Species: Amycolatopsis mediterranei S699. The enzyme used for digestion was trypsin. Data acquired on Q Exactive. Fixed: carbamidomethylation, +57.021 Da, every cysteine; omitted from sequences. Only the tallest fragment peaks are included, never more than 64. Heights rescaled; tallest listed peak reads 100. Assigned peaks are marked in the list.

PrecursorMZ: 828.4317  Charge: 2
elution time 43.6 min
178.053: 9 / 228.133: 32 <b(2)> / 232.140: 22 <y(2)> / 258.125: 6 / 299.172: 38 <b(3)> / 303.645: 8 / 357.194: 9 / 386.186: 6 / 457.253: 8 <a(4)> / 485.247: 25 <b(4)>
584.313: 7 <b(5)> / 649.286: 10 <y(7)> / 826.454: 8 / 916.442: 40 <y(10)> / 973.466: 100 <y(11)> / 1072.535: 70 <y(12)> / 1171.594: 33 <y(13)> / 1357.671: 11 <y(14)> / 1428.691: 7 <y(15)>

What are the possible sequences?
VQAWVVGPGIGTGSDGR (confidence 0.99)

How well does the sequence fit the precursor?
Taking 828.4286 as the calculated m/z, the error equals +3.7 ppm.

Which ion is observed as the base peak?
The signal at m/z 973.466 is annotated y(11): the last 11 residues (GPGIGTGSDGR), charge 1+.

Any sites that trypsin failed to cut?
There are none.

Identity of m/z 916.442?
m/z 916.442 is due to y(10), that is, the last 10 residues (PGIGTGSDGR), charge 1+.